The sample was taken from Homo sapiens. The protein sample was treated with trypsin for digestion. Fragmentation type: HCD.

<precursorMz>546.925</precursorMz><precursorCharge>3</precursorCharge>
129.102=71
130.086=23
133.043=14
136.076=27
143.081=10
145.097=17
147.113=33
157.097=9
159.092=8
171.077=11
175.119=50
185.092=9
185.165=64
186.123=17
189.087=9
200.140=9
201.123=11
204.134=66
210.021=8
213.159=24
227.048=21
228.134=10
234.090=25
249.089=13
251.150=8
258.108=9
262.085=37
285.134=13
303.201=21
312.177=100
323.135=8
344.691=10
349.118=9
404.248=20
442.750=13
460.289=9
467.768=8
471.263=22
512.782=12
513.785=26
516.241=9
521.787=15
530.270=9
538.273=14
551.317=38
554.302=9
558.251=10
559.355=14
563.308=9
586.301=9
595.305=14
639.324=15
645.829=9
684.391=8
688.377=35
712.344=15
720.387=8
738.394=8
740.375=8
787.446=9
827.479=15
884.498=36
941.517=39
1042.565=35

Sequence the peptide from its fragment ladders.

The 3+ precursor ion, m/z 546.925, has neutral mass 1637.753 Da.

y ladder, read from the C-terminal end, beginning with water plus a proton (19.018):
y1 147.113: +128.095 = K
y2 204.134: +57.021 = G
y3 303.201: +99.067 = V
y4 404.248: +101.047 = T
y5 551.317: +147.069 = F
y6 688.377: +137.060 = H
y7 787.446: +99.069 = V
y8 884.498: +97.052 = P
y9 941.517: +57.019 = G
y10 1042.565: +101.048 = T
Last y -> MH+ (whole peptide): 596.20 = a gap, left open

b ions, from the N-terminus, starting at a proton (1.007):
b2 262.085: +261.078 = a gap that could be C(+57.02) + T, or M(+15.99) + N
b3 349.118: +87.033 = S

Given the precursor mass, the b ion at 349.118 and the y ion at 1042.565 break bonds that are 248.08 apart: a gap that could be M(+15.99) + T

That gives <261.078>S<248.08>TGPVHFTVGK; these steps do not settle the rest.

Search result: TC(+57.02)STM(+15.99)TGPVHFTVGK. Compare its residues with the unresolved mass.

Gap 261.078 -> TC(+57.02) (261.078)
Gap 248.08 -> TM(+15.99) (248.083)
Total: 1637.754 Da calculated, 1637.753 Da from the precursor.

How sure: near certain
Assigned peaks: y1-H2O = 129.10, y2 = 204.13, y9 = 941.52, y5 = 551.32, b2 = 262.09, y8 = 884.50, y6 = 688.38, y10 = 1042.57, y1 = 147.11, a2 = 234.09, y1-NH3 = 130.09, y9++ = 471.26, y3 = 303.20, y4 = 404.25, y2-H2O = 186.12, y10++ = 521.79, y11++ = 595.31, C(cam) immonium = 133.04, internal HF = 285.13, y8++ = 442.75, internal TM(+15.99) = 249.09, y10-H2O++ = 512.78, internal ST-H2O = 171.08, internal TV = 201.12, y6++ = 344.69, y7 = 787.45, y11-CH4SO++ = 563.31, b3 = 349.12, y12++ = 645.83, y11-H2O++ = 586.30, internal ST = 189.09, internal VG = 157.10